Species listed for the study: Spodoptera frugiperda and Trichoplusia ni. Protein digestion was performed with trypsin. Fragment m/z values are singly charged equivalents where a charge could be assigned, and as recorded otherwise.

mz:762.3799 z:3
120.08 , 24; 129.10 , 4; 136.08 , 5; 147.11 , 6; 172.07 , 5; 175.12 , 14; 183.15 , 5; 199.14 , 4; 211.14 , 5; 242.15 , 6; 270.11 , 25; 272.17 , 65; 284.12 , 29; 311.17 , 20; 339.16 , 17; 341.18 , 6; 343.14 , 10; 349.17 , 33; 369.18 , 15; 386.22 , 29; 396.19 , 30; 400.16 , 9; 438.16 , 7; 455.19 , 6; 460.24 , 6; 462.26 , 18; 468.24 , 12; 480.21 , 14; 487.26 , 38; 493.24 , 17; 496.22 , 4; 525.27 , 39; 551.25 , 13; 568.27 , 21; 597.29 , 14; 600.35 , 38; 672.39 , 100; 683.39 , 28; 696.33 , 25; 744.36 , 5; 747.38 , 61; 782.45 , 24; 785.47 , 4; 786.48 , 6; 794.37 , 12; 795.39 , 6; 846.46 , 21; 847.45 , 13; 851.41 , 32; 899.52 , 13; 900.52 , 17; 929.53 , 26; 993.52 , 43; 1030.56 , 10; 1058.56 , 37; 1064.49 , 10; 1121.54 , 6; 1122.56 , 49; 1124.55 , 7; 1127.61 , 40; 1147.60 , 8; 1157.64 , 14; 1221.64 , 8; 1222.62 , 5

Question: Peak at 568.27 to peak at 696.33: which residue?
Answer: Gap: 128.06 | Match: glutamine (Q) | Residue mass: 128.06

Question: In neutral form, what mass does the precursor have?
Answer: In daltons, 2284.118, from (m/z − 1.00728) × 3.

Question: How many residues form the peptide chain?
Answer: Its length is 21 residues.

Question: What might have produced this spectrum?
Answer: GNPADLQPGDVVEFVM(ox)LTNPR (0.99)

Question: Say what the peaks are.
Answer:
| m/z | ion |
|---|---|
| 120.08 | F immonium |
| 172.07 | b2 |
| 175.12 | y1 |
| 270.11 | internal PGD |
| 272.17 | y2 |
| 284.12 | internal PAD |
| 369.18 | internal PGDV |
| 386.22 | y3 |
| 455.19 | b5 |
| 468.24 | internal PGDVV |
| 487.26 | y4 |
| 525.27 | internal PADLQ |
| 551.25 | b6-17 |
| 568.27 | b6 |
| 597.29 | internal PGDVVE |
| 600.35 | y5 |
| 683.39 | y6-64 |
| 696.33 | b7 |
| 747.38 | y6 |
| 782.45 | y7-64 |
| 846.46 | y7 |
| 929.53 | y8-64 |
| 993.52 | y8 |
| 1058.56 | y9-64 |
| 1064.49 | b11 |
| 1122.56 | y9 |
| 1157.64 | y10-64 |
| 1221.64 | y10 |